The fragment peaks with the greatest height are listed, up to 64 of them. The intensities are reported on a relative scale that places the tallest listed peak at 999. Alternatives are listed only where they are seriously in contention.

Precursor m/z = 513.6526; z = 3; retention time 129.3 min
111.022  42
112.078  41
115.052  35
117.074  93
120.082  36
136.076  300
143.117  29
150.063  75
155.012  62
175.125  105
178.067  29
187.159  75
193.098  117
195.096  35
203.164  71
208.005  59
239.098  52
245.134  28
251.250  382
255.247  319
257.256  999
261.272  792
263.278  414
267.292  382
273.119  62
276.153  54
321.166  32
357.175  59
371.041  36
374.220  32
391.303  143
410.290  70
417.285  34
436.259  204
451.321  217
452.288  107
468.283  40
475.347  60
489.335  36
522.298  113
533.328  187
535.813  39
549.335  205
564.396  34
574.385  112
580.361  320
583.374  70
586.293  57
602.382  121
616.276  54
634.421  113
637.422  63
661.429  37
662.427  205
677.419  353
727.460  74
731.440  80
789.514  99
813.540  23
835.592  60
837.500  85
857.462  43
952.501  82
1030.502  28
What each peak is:
- y1, 451.32
- y2, 580.36
- y3, 677.42
- b1, 436.26
- b2, 549.34
- b3, 662.43
- b4-H2O, 731.44
- a3, 634.42
Ranked matches:
  [+304.2071]-MLLSLPEK[+304.2071] - confident
PTMs: a TMTpro tag on the N-terminus and a TMTpro tag on K8 | Chemical formula: C58[13C]14H125N11[15N]4O18S | Monoisotopic mass: 1537.9399 Da | Intensity explained: 20% | Bonds covered: 6 of 7 | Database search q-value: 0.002

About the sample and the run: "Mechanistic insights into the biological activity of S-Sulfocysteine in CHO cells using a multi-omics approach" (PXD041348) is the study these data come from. The sample analysed here came from Cricetulus griseus. The digesting enzyme was trypsin. Instrument used: timsTOF Pro.